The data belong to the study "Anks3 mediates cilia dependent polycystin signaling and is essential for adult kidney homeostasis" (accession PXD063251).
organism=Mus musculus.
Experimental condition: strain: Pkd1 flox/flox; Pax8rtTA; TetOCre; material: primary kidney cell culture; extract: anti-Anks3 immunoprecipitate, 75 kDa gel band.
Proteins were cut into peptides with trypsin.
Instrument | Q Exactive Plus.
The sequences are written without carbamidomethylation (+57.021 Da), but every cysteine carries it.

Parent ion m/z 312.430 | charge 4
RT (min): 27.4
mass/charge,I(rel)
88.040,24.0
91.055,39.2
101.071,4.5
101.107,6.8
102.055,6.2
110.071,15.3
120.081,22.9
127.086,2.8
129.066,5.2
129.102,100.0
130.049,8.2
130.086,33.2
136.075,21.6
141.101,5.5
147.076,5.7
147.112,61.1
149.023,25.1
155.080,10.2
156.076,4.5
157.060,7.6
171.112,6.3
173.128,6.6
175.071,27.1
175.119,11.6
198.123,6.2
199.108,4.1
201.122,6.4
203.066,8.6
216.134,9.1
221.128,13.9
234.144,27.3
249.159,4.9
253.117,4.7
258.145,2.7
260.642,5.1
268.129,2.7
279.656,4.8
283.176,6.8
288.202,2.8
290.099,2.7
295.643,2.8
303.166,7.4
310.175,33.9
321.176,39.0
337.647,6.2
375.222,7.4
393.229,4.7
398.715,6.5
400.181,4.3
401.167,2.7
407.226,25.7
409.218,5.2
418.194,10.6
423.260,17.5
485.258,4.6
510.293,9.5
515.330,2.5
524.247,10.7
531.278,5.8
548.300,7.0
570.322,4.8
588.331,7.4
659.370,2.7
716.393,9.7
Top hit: KSSDIKPGLSSK (prob. 99%)
Modifications: none; Calculated mass: 1245.6929 Da; Bond coverage: 9 of 11; Protein: FMR1-interacting protein NUFIP2 (Nufip2, Q5F2E7); Species: Mus musculus; Order not fixed by the main ion series: K1-S2, P7-G8
Peak assignments: {"88.040": "imm. D", "101.107": "a1", "129.102": "y1-H2O", "130.086": "y1-NH3", "147.112": "y1", "198.123": "b2-H2O", "199.108": "b2-NH3", "216.134": "b2", "234.144": "y2", "258.145": "int(GLS)", "283.176": "int(KPG)", "290.099": "int(SSD)", "303.166": "b3", "321.176": "y3", "398.715": "b8-NH3++", "400.181": "b4-H2O", "401.167": "b4-NH3", "407.226": "b8++", "418.194": "b4", "531.278": "b5", "570.322": "y6-H2O", "588.331": "y6", "659.370": "b6"}